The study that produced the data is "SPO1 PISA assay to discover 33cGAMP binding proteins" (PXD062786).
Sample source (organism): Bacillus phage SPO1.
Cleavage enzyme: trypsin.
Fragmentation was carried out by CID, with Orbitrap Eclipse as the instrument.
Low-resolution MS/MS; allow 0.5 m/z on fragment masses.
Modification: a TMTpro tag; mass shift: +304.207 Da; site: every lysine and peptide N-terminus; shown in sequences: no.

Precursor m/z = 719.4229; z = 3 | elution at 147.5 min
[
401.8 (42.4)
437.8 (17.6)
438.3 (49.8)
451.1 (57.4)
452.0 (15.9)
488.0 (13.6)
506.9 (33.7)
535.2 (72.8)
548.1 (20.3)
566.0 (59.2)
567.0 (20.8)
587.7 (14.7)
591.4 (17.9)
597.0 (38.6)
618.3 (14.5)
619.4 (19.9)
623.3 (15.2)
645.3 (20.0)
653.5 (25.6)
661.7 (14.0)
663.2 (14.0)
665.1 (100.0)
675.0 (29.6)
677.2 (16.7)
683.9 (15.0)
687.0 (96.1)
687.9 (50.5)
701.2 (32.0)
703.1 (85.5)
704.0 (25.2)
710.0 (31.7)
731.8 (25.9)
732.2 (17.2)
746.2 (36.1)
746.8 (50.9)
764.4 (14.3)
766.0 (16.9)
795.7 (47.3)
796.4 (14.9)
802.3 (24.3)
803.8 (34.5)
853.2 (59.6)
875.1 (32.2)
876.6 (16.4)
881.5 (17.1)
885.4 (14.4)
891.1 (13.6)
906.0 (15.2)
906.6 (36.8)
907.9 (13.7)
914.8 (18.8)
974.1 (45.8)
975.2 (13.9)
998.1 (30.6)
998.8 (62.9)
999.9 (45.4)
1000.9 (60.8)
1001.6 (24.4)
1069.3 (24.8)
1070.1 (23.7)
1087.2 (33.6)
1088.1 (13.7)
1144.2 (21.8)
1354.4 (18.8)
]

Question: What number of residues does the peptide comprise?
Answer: Its length is 14 residues.

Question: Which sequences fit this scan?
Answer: EQIEAVIGPIHVDK (prob. 0.99)

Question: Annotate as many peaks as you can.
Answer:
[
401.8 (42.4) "none"
437.8 (17.6) "none"
438.3 (49.8) "none"
451.1 (57.4) "y1"
452.0 (15.9) "y1 isotope"
488.0 (13.6) "none"
506.9 (33.7) "none"
535.2 (72.8) "y7²⁺"
548.1 (20.3) "y2-H2O"
566.0 (59.2) "y2"
567.0 (20.8) "y2 isotope"
587.7 (14.7) "none"
591.4 (17.9) "y8²⁺"
597.0 (38.6) "none"
618.3 (14.5) "none"
619.4 (19.9) "none"
623.3 (15.2) "none"
645.3 (20.0) "none"
653.5 (25.6) "none"
661.7 (14.0) "none"
663.2 (14.0) "none"
665.1 (100.0) "y3"
675.0 (29.6) "b3"
677.2 (16.7) "none"
683.9 (15.0) "none"
687.0 (96.1) "none"
687.9 (50.5) "none"
701.2 (32.0) "none"
703.1 (85.5) "none"
704.0 (25.2) "none"
710.0 (31.7) "none"
731.8 (25.9) "none"
732.2 (17.2) "none"
746.2 (36.1) "none"
746.8 (50.9) "b11²⁺"
764.4 (14.3) "none"
766.0 (16.9) "none"
795.7 (47.3) "b12²⁺"
796.4 (14.9) "none"
802.3 (24.3) "y4"
803.8 (34.5) "none"
853.2 (59.6) "b13²⁺"
875.1 (32.2) "b5"
876.6 (16.4) "none"
881.5 (17.1) "none"
885.4 (14.4) "none"
891.1 (13.6) "none"
906.0 (15.2) "none"
906.6 (36.8) "none"
907.9 (13.7) "none"
914.8 (18.8) "none"
974.1 (45.8) "b6"
975.2 (13.9) "b6 isotope"
998.1 (30.6) "none"
998.8 (62.9) "none"
999.9 (45.4) "none"
1000.9 (60.8) "none"
1001.6 (24.4) "none"
1069.3 (24.8) "y7"
1070.1 (23.7) "none"
1087.2 (33.6) "b7"
1088.1 (13.7) "b7 isotope"
1144.2 (21.8) "b8"
1354.4 (18.8) "b10"
]

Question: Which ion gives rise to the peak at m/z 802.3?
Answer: The identity of the m/z 802.3 peak is y4: the last 4 residues (HVDK), charge 1+.

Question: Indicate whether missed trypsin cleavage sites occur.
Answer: None present.

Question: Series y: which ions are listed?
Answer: y1, y2, y3, y4, y7 and y8.